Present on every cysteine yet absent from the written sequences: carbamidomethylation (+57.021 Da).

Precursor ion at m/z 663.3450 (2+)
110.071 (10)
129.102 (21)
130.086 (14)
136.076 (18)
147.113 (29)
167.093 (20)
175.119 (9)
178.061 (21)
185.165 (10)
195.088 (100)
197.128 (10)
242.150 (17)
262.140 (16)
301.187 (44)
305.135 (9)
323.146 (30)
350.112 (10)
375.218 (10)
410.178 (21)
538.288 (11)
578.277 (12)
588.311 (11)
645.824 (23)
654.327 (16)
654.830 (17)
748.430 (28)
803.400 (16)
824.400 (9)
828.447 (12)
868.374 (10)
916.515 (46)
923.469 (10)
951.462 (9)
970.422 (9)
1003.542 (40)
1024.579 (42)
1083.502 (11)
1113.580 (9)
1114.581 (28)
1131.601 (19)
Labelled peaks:
* 147.113 = y(1)
* 262.140 = y(2)
* 375.218 = y(3)
* 538.288 = y(4)
* 748.430 = y(6)
* 916.515 = y(8)
* 1003.542 = y(9)
* 1131.601 = y(10)
* 195.088 = b(2)
* 323.146 = b(3)
* 410.178 = b(4)
* 578.277 = b(6)
* 951.462 = b(9)
* 129.102 = y(1)-H2O
* 130.086 = y(1)-NH3
* 1113.580 = y(10)-H2O
* 1114.581 = y(10)-NH3
* 305.135 = b(3)-H2O
* 167.093 = a(2)
* 923.469 = a(9)
* 654.830 = parent-NH3²⁺
* 110.071 = Imm-H
* 136.076 = Imm-Y
Leading candidate: GHQSPAPLYLDK
Chance of being right: 0.99
Monoisotopic mass: 1324.6776 Da
Error: -1.6 ppm
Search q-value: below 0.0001
Neutral mass: 1324.675 Da
Stretches of unproven order: G1-H2, P5-A6, P7-L8

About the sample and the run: Sample organism: Scophthalmus maximus. The sample: material: liver lipid droplets; time: 48 hours post-injection; treatment: PBS injection (control). The proteins had been digested by trypsin. The spectra come from Q Exactive HF, and fragmentation was by HCD.